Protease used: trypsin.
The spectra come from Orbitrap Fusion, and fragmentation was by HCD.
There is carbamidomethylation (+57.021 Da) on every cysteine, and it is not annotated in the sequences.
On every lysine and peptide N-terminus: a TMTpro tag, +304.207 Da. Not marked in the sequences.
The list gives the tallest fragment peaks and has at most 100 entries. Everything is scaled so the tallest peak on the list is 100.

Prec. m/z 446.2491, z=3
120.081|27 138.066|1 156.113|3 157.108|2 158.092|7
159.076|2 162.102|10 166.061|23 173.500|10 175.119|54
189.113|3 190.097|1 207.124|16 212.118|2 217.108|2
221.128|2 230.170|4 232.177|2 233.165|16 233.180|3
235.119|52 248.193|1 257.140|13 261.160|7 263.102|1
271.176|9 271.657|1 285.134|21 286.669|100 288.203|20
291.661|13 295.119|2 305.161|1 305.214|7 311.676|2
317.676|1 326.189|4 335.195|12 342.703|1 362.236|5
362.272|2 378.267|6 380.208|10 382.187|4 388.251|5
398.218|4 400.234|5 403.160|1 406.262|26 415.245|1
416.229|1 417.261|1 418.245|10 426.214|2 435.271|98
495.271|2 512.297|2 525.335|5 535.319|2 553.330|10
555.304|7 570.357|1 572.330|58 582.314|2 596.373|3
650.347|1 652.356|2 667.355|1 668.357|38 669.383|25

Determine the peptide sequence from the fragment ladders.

With a charge of 3+, the precursor at m/z 446.2491 amounts to 1335.725 Da as a neutral molecule.

Beginning at water plus a proton (19.018), read the y ions from the C-terminus:
y1 175.119: +156.101 = R
y2 288.203: +113.084 = L/I
y3 435.271: +147.068 = F
y4 572.330: +137.059 = H
y5 669.383: +97.053 = P
Whole peptide (MH+) minus the last y ion: 667.35 = an unassigned stretch

Beginning at a proton (1.007), read the b ions from the N-terminus:
b1 406.262: +405.255 = T with the terminal +304.21
b2 553.330: +147.068 = F
b3 668.357: +115.027 = D

The peptide TFDPHFLR is the match, with a theoretical mass of 1335.726 Da. The steps do not tell L from I, so the letters chosen there are not shown by the ladders.

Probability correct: 0.99
Labelled peaks:
- imm(F), 120.081
- y1-H2O, 157.108
- y1-NH3, 158.092
- y1, 175.119
- internal-PH-CO, 207.124
- internal-FL-CO, 233.165
- internal-PH, 235.119
- internal-HF-CO, 257.140
- internal-FL, 261.160
- internal-FD, 263.102
- y2-NH3, 271.176
- internal-HF, 285.134
- y4++, 286.669
- y2, 288.203
- tag ion, 305.214
- y5++, 335.195
- a1, 378.267
- internal-PHF, 382.187
- internal-HFL, 398.218
- b1, 406.262
- y3-H2O, 417.261
- y3-NH3, 418.245
- y3, 435.271
- internal-PHFL, 495.271
- a2, 525.335
- b2-H2O, 535.319
- b2, 553.330
- y4-NH3, 555.304
- y4, 572.330
- b3-H2O, 650.347
- y5-NH3, 652.356
- b3, 668.357
- y5, 669.383